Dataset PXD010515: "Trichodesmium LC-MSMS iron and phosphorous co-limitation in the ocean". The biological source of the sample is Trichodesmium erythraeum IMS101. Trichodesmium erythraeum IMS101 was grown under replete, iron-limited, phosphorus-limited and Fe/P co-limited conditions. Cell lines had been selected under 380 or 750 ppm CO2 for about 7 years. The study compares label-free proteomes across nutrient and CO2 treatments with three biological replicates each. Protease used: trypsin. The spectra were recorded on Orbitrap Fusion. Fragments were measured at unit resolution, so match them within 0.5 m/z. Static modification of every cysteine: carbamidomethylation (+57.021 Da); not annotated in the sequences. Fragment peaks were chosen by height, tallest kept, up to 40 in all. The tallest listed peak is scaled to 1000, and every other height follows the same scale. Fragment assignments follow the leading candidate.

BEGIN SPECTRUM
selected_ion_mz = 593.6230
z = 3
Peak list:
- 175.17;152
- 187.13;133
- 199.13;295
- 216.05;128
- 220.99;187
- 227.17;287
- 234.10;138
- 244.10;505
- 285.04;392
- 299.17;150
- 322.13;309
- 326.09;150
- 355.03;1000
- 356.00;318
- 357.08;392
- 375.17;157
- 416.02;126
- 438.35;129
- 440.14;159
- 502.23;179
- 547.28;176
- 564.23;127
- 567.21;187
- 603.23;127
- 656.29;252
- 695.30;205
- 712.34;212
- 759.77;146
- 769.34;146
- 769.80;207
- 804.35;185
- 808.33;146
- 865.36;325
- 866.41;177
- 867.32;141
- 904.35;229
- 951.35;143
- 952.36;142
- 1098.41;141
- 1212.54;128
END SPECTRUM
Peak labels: {"175.17": "y1", "322.13": "y2", "695.30": "y5", "808.33": "y6", "865.36": "y7", "603.23": "y11^2+", "216.05": "b2", "502.23": "y9-18^2+", "199.13": "b2-17", "357.08": "b4-17", "866.41": "y7 isotope"}
Putative peptide: SQASAELAGVGLEEDFR (90%)
Monoisotopic mass: 1777.8483 Da
Precursor mass error: -0.6 ppm
Share of listed intensity explained: 28%
Bonds covered: 7 of 16
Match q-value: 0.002
From protein: Phage shock protein A, PspA (Tery_4081, Q10XD4)
Protein positions: 182-198
Precursor neutral mass: 1777.847 Da
Residues whose order the peaks leave open: S1-Q2, A3-E6, L7-V10, E13-D15